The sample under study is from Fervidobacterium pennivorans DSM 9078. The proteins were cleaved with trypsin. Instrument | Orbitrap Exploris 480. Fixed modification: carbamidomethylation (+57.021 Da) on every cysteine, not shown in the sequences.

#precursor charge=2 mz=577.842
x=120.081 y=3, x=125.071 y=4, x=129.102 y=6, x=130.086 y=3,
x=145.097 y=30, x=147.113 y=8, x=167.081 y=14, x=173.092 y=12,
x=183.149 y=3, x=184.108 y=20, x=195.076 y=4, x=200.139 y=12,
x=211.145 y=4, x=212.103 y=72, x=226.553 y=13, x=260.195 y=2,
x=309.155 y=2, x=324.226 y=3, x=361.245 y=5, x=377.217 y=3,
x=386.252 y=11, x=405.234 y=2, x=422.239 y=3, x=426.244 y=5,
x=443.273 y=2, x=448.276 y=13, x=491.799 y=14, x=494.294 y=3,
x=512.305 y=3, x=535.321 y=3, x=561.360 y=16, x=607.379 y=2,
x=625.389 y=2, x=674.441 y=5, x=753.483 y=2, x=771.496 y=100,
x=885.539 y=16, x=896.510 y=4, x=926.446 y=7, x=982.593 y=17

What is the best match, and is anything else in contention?
TAPNPIISTLK
Match confidence: 99%

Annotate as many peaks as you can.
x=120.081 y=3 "n/a", x=125.071 y=4 "n/a", x=129.102 y=6 "y1-H2O", x=130.086 y=3 "y1-NH3",
x=145.097 y=30 "a2", x=147.113 y=8 "y1", x=167.081 y=14 "n/a", x=173.092 y=12 "b2",
x=183.149 y=3 "int PI-CO", x=184.108 y=20 "int PN-CO", x=195.076 y=4 "n/a", x=200.139 y=12 "n/a",
x=211.145 y=4 "int PI", x=212.103 y=72 "int PN", x=226.553 y=13 "n/a", x=260.195 y=2 "y2",
x=309.155 y=2 "int PNP", x=324.226 y=3 "int PII", x=361.245 y=5 "y3", x=377.217 y=3 "n/a",
x=386.252 y=11 "y7^2+", x=405.234 y=2 "n/a", x=422.239 y=3 "int PNPI", x=426.244 y=5 "n/a",
x=443.273 y=2 "y8^2+", x=448.276 y=13 "y4", x=491.799 y=14 "y9^2+", x=494.294 y=3 "n/a",
x=512.305 y=3 "int PIIST", x=535.321 y=3 "int PNPII", x=561.360 y=16 "y5", x=607.379 y=2 "n/a",
x=625.389 y=2 "int PIISTL", x=674.441 y=5 "y6", x=753.483 y=2 "y7-H2O", x=771.496 y=100 "y7",
x=885.539 y=16 "y8", x=896.510 y=4 "n/a", x=926.446 y=7 "n/a", x=982.593 y=17 "y9"

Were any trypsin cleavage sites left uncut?
Missed cleavages: none.

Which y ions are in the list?
y1, y2, y3, y4, y5, y6, y7, y8 and y9.

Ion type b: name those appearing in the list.
b2.